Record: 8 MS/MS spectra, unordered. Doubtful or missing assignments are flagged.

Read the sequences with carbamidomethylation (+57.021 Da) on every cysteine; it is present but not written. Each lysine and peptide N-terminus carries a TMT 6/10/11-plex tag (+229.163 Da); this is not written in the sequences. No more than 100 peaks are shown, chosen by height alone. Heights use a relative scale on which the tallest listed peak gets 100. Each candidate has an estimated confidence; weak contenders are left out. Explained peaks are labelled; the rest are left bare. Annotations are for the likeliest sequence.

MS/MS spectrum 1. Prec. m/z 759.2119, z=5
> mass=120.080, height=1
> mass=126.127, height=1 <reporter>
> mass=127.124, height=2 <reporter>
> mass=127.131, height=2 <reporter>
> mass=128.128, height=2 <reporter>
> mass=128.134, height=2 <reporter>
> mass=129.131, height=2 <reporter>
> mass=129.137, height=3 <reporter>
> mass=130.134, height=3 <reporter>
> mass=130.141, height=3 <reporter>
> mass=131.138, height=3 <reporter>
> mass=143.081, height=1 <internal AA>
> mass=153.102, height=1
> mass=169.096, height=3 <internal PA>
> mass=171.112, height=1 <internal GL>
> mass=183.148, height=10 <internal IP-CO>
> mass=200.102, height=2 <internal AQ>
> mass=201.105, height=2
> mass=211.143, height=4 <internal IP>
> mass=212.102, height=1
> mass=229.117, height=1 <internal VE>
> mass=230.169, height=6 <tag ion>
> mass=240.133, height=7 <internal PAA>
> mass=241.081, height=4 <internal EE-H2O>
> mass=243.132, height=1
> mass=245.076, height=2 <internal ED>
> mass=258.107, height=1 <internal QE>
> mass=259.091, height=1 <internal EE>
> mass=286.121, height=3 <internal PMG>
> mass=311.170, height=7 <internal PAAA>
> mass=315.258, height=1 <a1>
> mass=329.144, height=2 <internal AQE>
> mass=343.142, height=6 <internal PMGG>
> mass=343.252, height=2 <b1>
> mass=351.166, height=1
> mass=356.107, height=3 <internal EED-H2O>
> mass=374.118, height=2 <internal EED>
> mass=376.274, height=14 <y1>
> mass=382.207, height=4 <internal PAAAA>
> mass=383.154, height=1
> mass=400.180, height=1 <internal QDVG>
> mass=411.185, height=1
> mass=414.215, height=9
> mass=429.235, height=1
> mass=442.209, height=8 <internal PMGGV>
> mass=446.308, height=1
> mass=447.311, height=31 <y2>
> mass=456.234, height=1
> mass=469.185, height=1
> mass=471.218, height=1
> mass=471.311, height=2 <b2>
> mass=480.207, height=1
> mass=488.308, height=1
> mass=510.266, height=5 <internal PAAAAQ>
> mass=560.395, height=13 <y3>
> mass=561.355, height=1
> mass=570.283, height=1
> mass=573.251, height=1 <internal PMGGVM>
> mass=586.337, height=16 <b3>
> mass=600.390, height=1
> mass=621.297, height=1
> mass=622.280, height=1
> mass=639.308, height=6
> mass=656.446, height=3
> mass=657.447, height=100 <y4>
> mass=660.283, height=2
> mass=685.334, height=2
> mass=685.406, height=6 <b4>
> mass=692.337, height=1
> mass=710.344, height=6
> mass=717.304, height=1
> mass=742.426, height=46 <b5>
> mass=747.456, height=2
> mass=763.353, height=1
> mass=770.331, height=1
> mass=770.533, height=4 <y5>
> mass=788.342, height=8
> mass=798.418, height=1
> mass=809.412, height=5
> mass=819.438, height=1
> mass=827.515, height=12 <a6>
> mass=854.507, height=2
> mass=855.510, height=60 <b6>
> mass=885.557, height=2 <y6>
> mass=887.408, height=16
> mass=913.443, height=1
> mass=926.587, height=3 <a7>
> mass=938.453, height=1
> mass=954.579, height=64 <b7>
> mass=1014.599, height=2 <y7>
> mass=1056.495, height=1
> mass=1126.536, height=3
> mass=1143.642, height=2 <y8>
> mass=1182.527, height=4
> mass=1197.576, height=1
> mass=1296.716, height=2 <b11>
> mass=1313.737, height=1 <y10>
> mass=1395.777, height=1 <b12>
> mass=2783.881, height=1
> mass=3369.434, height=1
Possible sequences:
#1 IQDVGLVPMGGVMSGAVPAAAAQEAVEEDIPIAK, 90%
Backbone bonds with an ion: 18 of 33 | Protein match: Large ribosomal subunit protein bL12m (MRPL12, P52815) | Precursor neutral mass: 3791.023 Da

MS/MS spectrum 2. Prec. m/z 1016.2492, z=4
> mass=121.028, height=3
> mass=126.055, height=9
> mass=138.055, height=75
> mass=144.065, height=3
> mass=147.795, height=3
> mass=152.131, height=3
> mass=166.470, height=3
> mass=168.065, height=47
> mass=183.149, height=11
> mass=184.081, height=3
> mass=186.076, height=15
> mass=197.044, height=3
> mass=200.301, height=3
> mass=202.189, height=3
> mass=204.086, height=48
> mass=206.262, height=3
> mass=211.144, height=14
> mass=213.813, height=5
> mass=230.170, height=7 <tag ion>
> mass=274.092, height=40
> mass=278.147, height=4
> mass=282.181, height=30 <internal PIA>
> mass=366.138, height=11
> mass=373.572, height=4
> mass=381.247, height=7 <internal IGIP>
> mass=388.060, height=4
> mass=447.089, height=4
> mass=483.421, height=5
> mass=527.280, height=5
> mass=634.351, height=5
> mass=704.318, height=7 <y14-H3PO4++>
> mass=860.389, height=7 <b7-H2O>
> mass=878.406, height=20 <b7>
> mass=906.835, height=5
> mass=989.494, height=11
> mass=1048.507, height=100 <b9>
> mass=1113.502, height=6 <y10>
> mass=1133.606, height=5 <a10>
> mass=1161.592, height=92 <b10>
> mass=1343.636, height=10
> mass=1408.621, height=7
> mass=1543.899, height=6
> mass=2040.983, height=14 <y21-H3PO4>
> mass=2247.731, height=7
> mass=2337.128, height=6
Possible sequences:
#1 ENSGSSSIGIPIAVPTPSPPTIGPAPGS(ph)APGSQYGTM(ox)TR, 35%
#2 ENSGSSSIGIPIAVPTPS(ph)PPTIGPAPGSAPGSQYGTM(ox)TR, 5%
The site of the modification is ambiguous.
Precursor neutral mass: 4060.968 Da

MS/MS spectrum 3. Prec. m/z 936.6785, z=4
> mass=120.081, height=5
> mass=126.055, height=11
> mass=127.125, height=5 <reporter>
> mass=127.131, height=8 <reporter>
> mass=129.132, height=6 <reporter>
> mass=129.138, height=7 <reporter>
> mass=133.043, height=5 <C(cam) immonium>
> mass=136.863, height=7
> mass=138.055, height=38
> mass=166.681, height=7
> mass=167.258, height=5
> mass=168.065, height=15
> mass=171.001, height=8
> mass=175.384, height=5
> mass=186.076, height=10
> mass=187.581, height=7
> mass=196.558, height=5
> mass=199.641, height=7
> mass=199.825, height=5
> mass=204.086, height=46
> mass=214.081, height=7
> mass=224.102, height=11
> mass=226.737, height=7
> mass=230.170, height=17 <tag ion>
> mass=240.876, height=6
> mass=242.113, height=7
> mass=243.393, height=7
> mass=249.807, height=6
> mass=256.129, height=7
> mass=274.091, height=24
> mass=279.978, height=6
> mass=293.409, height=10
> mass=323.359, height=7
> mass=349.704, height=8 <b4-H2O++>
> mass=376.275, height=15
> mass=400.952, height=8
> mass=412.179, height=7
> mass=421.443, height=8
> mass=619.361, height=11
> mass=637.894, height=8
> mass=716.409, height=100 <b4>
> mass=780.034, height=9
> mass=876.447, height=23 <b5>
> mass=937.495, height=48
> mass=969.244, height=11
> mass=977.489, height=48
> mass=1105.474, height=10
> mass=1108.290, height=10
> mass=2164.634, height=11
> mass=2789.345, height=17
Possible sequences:
#1 GLCRCRWS(ph)HAVCGTDGHTYANVCALQAASR, 20%
#2 GLCRCRWSHAVCGTDGHTY(ph)ANVCALQAASR, 20%
#3 GLCRCRWSHAVCGTDGHT(ph)YANVCALQAASR, 10%
#4 GLCRCRWSHAVCGT(ph)DGHTYANVCALQAASR, 10%
The site of the modification is ambiguous.
Precursor neutral mass: 3742.685 Da

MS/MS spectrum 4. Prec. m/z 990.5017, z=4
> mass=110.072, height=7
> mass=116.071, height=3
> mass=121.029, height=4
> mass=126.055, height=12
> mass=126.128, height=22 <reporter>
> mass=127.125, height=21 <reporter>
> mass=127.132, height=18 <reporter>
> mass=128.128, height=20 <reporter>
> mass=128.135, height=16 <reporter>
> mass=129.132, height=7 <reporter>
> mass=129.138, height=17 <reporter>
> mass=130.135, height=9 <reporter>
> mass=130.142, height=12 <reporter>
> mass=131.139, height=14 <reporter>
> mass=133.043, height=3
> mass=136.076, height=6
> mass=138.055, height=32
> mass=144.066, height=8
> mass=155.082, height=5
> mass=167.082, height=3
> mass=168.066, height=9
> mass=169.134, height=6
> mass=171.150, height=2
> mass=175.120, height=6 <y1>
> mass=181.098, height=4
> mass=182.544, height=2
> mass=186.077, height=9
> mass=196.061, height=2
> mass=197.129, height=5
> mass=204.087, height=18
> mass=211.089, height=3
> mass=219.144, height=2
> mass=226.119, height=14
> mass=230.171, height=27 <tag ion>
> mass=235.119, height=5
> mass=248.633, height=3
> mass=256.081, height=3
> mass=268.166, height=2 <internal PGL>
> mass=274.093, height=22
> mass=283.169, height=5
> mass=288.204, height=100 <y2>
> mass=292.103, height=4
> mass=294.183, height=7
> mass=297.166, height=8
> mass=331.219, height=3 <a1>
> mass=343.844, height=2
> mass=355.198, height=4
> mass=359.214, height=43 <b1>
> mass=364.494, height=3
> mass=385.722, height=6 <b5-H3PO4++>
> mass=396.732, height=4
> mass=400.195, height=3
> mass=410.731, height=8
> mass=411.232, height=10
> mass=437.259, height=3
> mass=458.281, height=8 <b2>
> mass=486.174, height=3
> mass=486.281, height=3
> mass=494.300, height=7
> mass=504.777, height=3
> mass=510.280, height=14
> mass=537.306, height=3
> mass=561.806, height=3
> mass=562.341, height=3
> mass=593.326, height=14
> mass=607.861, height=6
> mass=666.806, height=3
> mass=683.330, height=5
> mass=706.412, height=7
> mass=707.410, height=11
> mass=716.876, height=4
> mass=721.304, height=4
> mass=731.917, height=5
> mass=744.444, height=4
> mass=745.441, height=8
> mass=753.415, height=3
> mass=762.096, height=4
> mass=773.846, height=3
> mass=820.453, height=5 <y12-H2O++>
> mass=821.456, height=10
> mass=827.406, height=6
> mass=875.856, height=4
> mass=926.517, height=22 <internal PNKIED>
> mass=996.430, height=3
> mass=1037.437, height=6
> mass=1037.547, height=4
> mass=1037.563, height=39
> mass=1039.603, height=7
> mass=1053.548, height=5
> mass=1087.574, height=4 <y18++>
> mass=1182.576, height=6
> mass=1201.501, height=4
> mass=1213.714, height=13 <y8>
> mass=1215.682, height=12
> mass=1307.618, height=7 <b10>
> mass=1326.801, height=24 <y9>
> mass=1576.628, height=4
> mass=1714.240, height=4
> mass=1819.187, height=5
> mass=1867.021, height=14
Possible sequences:
#1 EVS(ph)SRPSTPGLS(ph)VVSGISATSEDIPNKIEDLR, 15%
#2 EVS(ph)SRPSTPGLSVVSGISATS(ph)EDIPNKIEDLR, 10%
#3 EVSS(ph)RPSTPGLS(ph)VVSGISATSEDIPNKIEDLR, 10%
#4 EVSS(ph)RPSTPGLSVVSGISATS(ph)EDIPNKIEDLR, 10%
The site of the modification is ambiguous.
Precursor neutral mass: 3957.978 Da

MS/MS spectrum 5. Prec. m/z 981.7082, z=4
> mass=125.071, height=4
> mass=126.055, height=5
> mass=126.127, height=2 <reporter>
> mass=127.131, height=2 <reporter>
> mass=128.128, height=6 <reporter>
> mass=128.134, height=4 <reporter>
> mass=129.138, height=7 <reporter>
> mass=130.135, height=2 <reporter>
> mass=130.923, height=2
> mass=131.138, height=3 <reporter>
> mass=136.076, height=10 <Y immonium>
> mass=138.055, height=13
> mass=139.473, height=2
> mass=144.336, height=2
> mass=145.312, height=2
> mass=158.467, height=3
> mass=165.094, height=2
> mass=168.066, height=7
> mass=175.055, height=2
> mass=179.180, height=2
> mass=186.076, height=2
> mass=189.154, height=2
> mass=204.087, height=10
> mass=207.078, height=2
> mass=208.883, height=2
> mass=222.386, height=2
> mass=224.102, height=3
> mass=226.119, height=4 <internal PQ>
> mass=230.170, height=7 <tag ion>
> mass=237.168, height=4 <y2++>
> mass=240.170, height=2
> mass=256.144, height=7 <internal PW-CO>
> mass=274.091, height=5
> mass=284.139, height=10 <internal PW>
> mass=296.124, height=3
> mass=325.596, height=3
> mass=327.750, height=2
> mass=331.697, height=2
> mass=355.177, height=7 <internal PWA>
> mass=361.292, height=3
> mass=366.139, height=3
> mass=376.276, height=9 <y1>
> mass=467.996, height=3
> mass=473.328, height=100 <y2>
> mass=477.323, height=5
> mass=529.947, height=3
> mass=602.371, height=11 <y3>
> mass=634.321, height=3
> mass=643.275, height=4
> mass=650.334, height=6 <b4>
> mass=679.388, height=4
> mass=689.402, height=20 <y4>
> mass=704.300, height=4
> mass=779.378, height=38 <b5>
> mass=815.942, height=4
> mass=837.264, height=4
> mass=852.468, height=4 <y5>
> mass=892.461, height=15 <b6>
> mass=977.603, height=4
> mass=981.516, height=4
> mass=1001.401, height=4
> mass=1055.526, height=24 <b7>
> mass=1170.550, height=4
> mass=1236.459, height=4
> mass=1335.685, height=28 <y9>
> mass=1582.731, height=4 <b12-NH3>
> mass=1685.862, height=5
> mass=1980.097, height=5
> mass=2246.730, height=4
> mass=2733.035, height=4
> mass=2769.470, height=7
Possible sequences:
#1 SEGFELYNNSTQNGSPES(ph)PQLPWAEYSEPK, 40%
#2 SEGFELYNNSTQNGS(ph)PESPQLPWAEYSEPK, 40%
#3 SEGFELYNNS(ph)TQNGSPESPQLPWAEYSEPK, 10%
#4 SEGFELYNNST(ph)QNGSPESPQLPWAEYSEPK, 5%
The site of the modification is ambiguous.
Protein match: Afadin (AFDN, P55196) | Precursor neutral mass: 3922.804 Da

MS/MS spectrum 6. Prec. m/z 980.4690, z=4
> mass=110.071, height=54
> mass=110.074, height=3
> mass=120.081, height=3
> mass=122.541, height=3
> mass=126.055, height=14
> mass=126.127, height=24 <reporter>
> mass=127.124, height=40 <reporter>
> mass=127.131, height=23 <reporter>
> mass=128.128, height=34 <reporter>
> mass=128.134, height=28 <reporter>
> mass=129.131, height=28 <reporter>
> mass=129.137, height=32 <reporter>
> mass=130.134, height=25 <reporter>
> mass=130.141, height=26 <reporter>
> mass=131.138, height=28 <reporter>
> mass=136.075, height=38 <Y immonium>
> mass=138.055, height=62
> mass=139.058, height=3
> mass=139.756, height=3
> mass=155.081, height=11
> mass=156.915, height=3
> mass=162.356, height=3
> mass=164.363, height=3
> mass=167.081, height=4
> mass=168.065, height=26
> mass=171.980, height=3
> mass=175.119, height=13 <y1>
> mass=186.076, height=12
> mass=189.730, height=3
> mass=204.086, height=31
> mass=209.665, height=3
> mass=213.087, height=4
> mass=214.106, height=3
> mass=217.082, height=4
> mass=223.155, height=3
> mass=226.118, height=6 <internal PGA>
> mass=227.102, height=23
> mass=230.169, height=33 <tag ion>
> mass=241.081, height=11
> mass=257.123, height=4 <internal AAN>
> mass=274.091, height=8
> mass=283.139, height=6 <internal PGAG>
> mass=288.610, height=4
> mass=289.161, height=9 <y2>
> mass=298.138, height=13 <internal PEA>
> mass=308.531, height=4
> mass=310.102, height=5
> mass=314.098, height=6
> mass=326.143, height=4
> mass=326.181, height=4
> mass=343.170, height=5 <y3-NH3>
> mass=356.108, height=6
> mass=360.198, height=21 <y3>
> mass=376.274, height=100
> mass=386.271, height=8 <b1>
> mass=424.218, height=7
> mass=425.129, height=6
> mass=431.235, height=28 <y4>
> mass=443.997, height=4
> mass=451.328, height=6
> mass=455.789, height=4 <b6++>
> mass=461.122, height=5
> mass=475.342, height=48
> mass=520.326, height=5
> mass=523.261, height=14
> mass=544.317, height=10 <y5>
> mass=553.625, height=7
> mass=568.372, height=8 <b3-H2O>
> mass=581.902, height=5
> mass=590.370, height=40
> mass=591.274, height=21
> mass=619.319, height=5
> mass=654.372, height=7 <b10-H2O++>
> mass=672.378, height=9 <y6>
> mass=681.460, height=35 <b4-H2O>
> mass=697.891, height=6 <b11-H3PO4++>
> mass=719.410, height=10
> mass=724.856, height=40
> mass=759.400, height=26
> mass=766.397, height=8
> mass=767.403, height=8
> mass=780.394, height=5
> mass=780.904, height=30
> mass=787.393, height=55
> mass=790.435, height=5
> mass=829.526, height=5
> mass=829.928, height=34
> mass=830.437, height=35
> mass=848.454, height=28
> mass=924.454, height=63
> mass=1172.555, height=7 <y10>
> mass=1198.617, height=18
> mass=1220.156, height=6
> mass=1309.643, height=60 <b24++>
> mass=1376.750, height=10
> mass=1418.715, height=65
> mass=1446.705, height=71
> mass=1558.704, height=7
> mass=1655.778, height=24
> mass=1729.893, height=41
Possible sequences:
#1 RLSLPNTAWGS(ph)PSPEAAGYPGAGAEDEQQQLAANR, 30%
#2 RLS(ph)LPNTAWGSPSPEAAGYPGAGAEDEQQQLAANR, 25%
#3 RLSLPNT(ph)AWGSPSPEAAGYPGAGAEDEQQQLAANR, 20%
#4 RLSLPNTAWGSPSPEAAGY(ph)PGAGAEDEQQQLAANR, 10%
The site of the modification is ambiguous.
Protein match: Protein MTSS 2 (MTSS2, Q765P7) | Precursor neutral mass: 3917.847 Da

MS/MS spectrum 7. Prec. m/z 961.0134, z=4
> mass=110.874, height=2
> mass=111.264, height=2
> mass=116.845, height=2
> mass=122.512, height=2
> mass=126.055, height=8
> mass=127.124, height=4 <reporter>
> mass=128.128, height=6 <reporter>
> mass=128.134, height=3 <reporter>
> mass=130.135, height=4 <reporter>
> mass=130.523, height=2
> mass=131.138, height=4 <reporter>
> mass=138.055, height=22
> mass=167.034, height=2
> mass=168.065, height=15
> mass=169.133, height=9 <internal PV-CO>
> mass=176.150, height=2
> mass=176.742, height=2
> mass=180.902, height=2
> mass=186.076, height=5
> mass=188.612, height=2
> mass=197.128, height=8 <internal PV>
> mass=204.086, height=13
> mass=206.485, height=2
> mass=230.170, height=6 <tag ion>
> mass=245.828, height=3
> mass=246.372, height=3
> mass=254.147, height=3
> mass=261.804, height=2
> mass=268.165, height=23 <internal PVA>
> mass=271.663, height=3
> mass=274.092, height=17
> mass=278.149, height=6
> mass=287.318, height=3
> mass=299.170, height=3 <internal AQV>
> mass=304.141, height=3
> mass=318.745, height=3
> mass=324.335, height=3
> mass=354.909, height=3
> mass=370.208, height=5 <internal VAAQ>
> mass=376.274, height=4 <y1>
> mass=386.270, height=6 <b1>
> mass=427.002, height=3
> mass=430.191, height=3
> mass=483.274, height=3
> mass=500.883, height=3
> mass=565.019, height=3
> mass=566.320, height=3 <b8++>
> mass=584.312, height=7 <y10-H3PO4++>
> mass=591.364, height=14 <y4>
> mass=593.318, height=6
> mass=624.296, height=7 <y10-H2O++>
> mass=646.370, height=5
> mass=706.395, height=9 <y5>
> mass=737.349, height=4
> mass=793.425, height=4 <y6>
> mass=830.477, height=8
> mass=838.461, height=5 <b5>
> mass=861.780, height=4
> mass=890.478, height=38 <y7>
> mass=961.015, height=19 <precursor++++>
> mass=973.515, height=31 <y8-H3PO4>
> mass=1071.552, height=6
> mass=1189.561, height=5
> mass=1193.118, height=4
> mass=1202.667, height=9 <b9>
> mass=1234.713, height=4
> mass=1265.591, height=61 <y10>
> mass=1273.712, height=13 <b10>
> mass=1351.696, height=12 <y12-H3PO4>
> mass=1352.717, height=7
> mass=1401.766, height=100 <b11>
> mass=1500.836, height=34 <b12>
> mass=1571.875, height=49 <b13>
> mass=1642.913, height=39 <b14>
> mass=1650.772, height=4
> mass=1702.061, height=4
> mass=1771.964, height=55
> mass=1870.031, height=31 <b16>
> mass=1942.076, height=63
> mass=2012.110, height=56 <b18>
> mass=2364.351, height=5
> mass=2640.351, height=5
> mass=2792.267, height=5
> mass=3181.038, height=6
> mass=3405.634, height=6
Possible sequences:
#1 RPPEEPPVAAQVAAQVAAPVALPSPPT(ph)PSDGGTK, 90%
#2 RPPEEPPVAAQVAAQVAAPVALPS(ph)PPTPSDGGTK, 10%
The site of the modification is ambiguous.
Backbone bonds with an ion: 17 of 33 | Protein match: 1-phosphatidylinositol 4,5-bisphosphate phosphodiesterase delta-3 (PLCD3, Q8N3E9) | Precursor neutral mass: 3840.024 Da

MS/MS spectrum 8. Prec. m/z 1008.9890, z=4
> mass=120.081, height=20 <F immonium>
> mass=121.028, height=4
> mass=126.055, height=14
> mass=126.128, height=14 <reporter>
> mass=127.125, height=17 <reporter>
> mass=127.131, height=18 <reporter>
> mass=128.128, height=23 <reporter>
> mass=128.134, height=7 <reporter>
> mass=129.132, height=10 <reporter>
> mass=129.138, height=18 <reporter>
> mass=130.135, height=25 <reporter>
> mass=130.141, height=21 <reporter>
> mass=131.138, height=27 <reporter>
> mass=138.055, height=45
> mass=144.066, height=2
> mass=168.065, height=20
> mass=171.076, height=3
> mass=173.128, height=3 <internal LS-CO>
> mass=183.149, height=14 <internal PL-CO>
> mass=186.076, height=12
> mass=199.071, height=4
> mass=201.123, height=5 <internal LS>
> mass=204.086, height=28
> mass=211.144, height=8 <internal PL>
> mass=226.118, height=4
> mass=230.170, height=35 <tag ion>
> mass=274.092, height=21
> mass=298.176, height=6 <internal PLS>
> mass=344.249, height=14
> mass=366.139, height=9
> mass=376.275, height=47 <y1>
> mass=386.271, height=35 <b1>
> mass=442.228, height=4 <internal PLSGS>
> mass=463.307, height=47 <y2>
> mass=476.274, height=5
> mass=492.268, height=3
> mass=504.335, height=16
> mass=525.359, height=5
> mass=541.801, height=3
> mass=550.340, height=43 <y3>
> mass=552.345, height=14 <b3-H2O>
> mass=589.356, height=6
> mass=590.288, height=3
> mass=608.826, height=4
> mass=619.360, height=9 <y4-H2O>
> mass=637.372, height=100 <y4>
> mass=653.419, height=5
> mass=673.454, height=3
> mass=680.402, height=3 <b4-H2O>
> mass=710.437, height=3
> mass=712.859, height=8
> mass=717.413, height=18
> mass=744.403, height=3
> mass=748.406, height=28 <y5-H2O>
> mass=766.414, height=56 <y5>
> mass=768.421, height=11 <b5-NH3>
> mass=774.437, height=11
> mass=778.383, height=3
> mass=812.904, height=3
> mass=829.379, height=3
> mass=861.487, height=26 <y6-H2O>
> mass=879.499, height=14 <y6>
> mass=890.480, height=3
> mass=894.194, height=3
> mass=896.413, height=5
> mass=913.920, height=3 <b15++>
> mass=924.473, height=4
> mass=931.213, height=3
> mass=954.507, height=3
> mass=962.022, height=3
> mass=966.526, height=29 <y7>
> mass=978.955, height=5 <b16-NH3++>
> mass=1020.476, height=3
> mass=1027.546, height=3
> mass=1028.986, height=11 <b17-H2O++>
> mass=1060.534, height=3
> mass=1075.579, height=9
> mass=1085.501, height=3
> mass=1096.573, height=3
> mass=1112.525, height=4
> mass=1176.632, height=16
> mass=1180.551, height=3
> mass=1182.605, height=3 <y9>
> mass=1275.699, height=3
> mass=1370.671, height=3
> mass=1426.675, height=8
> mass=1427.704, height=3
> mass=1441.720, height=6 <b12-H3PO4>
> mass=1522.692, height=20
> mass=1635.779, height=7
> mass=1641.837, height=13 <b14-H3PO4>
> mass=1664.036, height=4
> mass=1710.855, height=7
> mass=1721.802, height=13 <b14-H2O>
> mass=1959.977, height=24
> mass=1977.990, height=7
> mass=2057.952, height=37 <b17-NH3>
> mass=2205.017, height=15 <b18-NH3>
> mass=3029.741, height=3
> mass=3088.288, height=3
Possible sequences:
#1 RPSQSSQVSEGS(ph)LSSFTFPLSGSSTSESLESSSK, 35%
#2 RPSQSSQVS(ph)EGSLSSFTFPLSGSSTSESLESSSK, 15%
#3 RPSQSSQVSEGSLS(ph)SFTFPLSGSSTSESLESSSK, 10%
#4 RPSQSS(ph)QVSEGSLSSFTFPLSGSSTSESLESSSK, 10%
The site of the modification is ambiguous.
Precursor neutral mass: 4031.927 Da

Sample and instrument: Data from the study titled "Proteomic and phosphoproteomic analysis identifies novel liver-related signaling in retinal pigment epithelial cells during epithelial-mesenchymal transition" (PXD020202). Source species: Homo sapiens. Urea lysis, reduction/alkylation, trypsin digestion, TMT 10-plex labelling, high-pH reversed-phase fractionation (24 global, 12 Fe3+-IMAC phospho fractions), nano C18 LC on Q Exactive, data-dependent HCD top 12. Protein digestion was performed with trypsin. MS/MS acquired on Q Exactive. Charge deconvolution was applied to those fragments whose charge was readable.